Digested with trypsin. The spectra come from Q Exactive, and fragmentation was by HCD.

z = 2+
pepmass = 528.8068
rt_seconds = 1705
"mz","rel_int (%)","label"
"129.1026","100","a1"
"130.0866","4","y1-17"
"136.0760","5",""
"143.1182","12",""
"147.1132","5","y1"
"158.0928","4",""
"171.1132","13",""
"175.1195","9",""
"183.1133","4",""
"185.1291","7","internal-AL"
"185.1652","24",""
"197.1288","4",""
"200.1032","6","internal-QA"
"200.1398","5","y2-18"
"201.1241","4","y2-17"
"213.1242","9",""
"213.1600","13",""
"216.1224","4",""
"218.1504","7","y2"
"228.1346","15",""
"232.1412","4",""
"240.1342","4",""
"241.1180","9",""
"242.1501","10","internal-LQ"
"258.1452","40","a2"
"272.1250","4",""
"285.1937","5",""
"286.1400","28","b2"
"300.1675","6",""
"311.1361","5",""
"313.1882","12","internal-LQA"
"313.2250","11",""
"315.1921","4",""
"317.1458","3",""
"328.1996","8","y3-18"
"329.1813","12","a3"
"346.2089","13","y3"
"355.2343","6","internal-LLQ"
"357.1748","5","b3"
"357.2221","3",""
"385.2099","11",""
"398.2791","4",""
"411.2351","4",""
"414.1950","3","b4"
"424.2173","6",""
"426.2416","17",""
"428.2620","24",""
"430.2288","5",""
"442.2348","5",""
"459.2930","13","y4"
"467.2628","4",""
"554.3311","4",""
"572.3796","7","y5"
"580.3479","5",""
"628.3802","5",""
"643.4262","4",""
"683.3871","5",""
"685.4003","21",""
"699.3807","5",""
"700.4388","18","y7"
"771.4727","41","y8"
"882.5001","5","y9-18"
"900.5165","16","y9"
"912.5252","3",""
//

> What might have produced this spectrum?
[Carbamidomethyl]-VEAGALLQAK
Match confidence: very likely

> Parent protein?
Phakinin (BFSP2, Q13515), residues 288 to 297.

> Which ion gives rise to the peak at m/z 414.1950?
That peak, m/z 414.1950, is b4: the first 4 residues (VEAG), charge 1+.

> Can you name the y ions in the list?
y1, y2, y3, y4, y5, y7, y8 and y9.